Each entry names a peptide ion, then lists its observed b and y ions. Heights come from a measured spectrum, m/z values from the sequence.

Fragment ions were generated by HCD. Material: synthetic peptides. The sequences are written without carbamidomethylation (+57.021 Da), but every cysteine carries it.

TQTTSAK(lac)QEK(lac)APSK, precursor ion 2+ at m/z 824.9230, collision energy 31
(230.1135 | 10000) b2
(147.1128 | 9365) y1
(331.1976 | 8711) y3
(1059.5681 | 3396) y8
(1130.6052 | 2944) y9
(1419.7325 | 2864) y12
(402.2347 | 2644) y4
(1318.6849 | 2639) y11
(859.4520 | 2456) y7
(1217.6372 | 2405) y10
(731.3934 | 2322) y6
(234.1448 | 1847) y2
(530.2877 | 1353) y8²⁺
(432.2089 | 1244) b4
(602.3508 | 955) y5
(430.2296 | 697) y7²⁺
(710.3699 | 679) y12²⁺
(1047.4952 | 113) b9

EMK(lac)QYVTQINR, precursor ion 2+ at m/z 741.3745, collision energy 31
(175.1190 | 10000) y1
(1021.5425 | 8335) y8
(631.3522 | 7920) y5
(730.4206 | 6436) y6
(893.4839 | 6108) y7
(461.2065 | 2795) b3
(530.3045 | 2314) y4
(289.1619 | 1886) y2
(402.2459 | 1772) y3
(1221.6586 | 1252) y9
(540.7551 | 1084) b8²⁺
(589.2650 | 1033) b4
(752.3284 | 842) b5
(611.3329 | 618) y9²⁺
(261.0904 | 307) b2
(597.2972 | 279) b9²⁺
(851.3968 | 87) b6
(952.4445 | 68) b7

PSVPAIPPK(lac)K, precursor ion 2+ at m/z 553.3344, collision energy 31
(541.3344 | 10000) y4
(822.5084 | 5205) y7
(185.0921 | 4790) b2
(147.1128 | 3259) y1
(284.1605 | 2991) b3
(444.2816 | 1009) y3
(411.7578 | 869) y7²⁺
(452.2504 | 772) b5
(654.4185 | 701) y5
(725.4556 | 665) y6
(921.5768 | 468) y8
(347.2289 | 334) y2
(1008.6088 | 249) y9
(565.3344 | 231) b6

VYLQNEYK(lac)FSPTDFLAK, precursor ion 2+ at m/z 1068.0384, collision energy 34
(263.1390 | 10000) b2
(791.4298 | 8276) y7
(878.4618 | 7661) y8
(1025.5303 | 7334) y9
(1225.6464 | 3879) y10
(478.3024 | 3779) y4
(1388.7096 | 3525) y11
(218.1499 | 2542) y2
(1631.7952 | 1921) y13
(331.2340 | 1776) y3
(1517.7522 | 1736) y12
(376.2231 | 1592) b3
(147.1128 | 1582) y1
(593.3293 | 1572) y5
(747.3672 | 699) b6
(694.3770 | 630) y6
(618.3246 | 519) b5
(504.2816 | 410) b4
(959.4671 | 391) b15²⁺
(1872.9379 | 260) y15

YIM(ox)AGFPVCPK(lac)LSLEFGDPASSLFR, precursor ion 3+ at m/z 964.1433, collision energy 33
(777.4254 | 10000) y7
(1225.5848 | 3359) y11
(949.4738 | 3000) y9
(175.1190 | 2976) y1
(1096.5422 | 2423) y10
(1425.7009 | 1581) y13
(699.3171 | 1401) b6
(609.3355 | 1298) y5
(1338.6688 | 897) y12
(424.1901 | 881) b3
(1538.7849 | 768) y14
(389.2163 | 747) y7²⁺

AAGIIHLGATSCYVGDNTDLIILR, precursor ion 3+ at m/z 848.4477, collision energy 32
(1129.6212 | 10000) y10
(1228.6896 | 2773) y11
(627.4552 | 2539) y5
(175.1190 | 2505) y1
(401.2871 | 2168) y3
(742.4822 | 1648) y6
(288.2030 | 1636) y2
(843.5298 | 1575) y7
(804.4727 | 1572) b9
(1152.5830 | 1544) b12
(957.5728 | 1531) y8
(676.4141 | 1229) b7
(143.0815 | 1138) b2
(1315.6464 | 1068) b13
(514.3712 | 967) y4
(1072.5997 | 927) y9
(200.1030 | 903) b3
(1414.7147 | 628) b14
(453.2638 | 620) b10²⁺
(733.4355 | 530) b8
(426.2711 | 524) b5
(563.3300 | 512) b6
(992.5524 | 502) b11
(313.1870 | 486) b4
(576.7952 | 468) b12²⁺
(1700.8060 | 174) b17
(496.7798 | 173) b11²⁺
(479.2900 | 166) y8²⁺
(314.2312 | 124) y5²⁺
(614.8484 | 99) y11²⁺
(1391.7529 | 87) y12
(905.5203 | 67) b10